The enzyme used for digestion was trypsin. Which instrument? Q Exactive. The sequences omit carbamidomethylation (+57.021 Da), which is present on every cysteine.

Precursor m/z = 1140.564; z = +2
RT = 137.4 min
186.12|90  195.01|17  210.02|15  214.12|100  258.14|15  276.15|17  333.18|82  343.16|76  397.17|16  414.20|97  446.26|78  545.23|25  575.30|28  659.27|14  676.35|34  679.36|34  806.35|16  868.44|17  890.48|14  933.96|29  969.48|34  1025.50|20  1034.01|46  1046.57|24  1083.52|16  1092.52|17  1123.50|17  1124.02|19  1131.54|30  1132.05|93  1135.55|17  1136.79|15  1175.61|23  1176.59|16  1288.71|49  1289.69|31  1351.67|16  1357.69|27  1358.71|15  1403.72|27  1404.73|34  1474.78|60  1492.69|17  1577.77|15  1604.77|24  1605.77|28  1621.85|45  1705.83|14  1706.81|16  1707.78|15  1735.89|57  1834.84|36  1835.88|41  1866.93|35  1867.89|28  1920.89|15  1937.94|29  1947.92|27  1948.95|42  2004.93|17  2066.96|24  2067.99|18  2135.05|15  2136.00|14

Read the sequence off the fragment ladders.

The 2+ precursor ion, m/z 1140.564, has neutral mass 2279.113 Da.

y ions read from the C-terminal end; the starting point is water plus a proton (19.018):
y2 276.15: +257.13 = a gap consistent with A + W, or E + K, or R + T
y3 333.18: +57.03 = G
y4 446.26: +113.08 = L/I
y5 575.30: +129.04 = E
y6 676.35: +101.05 = T
y8 890.48: +214.13 = a gap consistent with L/I + T
y9 1046.57: +156.09 = R
y10 1175.61: +129.04 = E
y11 1288.71: +113.10 = L/I
y(n) 1474.78: +186.07 = a gap consistent with W, or A + D, or E + G
y(n) 1621.85: +147.07 = F
y(n) 1735.89: +114.04 = N
y(n) 1866.93: +131.04 = M
Last y ion to whole peptide (MH+): 413.19 = an unresolved gap

Beginning at a proton (1.007), read the b ions from the N-terminus:
b2 214.12: +213.11 = a gap consistent with G + R, or N + V
b3 343.16: +129.04 = E
b4 414.20: +71.04 = A
b5 545.23: +131.03 = M
b6 659.27: +114.04 = N
b7 806.35: +147.08 = F
b(n) 1604.77: +798.42 = an unresolved gap
b(n) 1705.83: +101.06 = T

These singly charged ions give only part of the sequence: (213.11 Da)EAMNF(186.07 Da)LER(214.13 Da)TELG(257.13 Da). Leu and Ile weigh the same, so both are written L.

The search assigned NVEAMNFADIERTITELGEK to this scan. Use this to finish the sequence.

213.11 = NV (calculated 213.111)
186.07 = AD (calculated 186.064)
214.13 = TI (calculated 214.132)
257.13 = EK (calculated 257.138)
Its calculated mass is 2279.110 Da, and the precursor gives 2279.113.

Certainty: high
Identified fragments: 276.15 y2 +EK, 333.18 y3 +G, 446.26 y4 +L, 575.30 y5 +E, 676.35 y6 +T, 890.48 y8 +TI, 1046.57 y9 +R, 1175.61 y10 +E, 1288.71 y11 +I, 1403.72 y12 +D, 1474.78 y13 +A, 1621.85 y14 +F, 1735.89 y15 +N, 868.44 y15^2, 1866.93 y16 +M, 933.96 y16^2, 1937.94 y17 +A, 969.48 y17^2, 1034.01 y18^2 +E, 1083.52 y19^2 +V, 214.12 b2 +NV, 343.16 b3 +E, 414.20 b4 +A, 545.23 b5 +M, 659.27 b6 +N, 806.35 b7 +F, 1604.77 b14, 1705.83 b15 +T, 1834.84 b16 +E, 1947.92 b17 +L, 258.14 y2-H2O, 1025.50 y18-NH3^2, 397.17 b4-NH3, 186.12 a2, 1131.54 precursor-H2O^2, 1132.05 precursor-NH3^2, 1605.77 b14 iso1